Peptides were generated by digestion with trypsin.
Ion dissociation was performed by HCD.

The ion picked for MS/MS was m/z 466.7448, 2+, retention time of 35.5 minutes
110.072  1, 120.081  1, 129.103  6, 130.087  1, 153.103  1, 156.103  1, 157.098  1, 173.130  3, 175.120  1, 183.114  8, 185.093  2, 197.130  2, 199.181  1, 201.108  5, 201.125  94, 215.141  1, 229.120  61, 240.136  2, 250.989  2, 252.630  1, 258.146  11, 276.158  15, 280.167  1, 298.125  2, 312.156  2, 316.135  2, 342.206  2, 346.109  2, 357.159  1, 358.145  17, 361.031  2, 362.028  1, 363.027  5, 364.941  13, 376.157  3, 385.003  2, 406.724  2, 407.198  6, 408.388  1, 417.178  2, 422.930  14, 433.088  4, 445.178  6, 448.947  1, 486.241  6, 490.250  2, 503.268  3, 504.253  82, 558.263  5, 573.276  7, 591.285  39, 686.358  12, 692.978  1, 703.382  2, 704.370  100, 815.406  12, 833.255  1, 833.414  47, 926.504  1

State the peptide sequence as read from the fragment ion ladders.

In neutral form, the 2+ precursor at m/z 466.7448 has a mass of 931.475 Da.

The y-ion series, read from the C-terminus, with a start of 19.018 (water plus a proton):
y2 276.158: +257.140 = a gap that may be E + K, or R + T (this step gives no order)
y3 407.198: +131.040 = M
y4 504.253: +97.055 = P
y5 591.285: +87.032 = S
y6 704.370: +113.085 = L/I
y7 833.414: +129.044 = E
Subtracting the last y ion from MH+: 99.07 = V

b ladder (N-terminus first), start = proton (1.007):
b2 229.120: +228.113 = a gap that may be D + L/I, or E + V, or M + P (this step gives no order)
b3 342.206: +113.086 = L/I

From these steps alone: VELSPM(257.140 Da). I and L are not distinguished.

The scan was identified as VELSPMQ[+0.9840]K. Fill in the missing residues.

The gap of 257.140 is Q[+0.9840]K, calculated 257.138.
Calculated mass 931.468 Da; observed 931.475 Da.

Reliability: very high
Marked peaks: 276.16 y2, 407.20 y3, 504.25 y4, 252.63 y4++, 591.29 y5, 704.37 y6, 833.41 y7, 229.12 b2, 342.21 b3, 129.10 y1-H2O, 130.09 y1-NH3, 258.15 y2-H2O, 486.24 y4-H2O, 573.28 y5-H2O, 686.36 y6-H2O, 815.41 y7-H2O, 201.13 a2, 157.10 int. SP-CO, 185.09 int. SP, 298.13 int. SPM-H2O, 316.14 int. SPM, 358.15 int. PMQ[+0.9840], 445.18 int. SPMQ[+0.9840]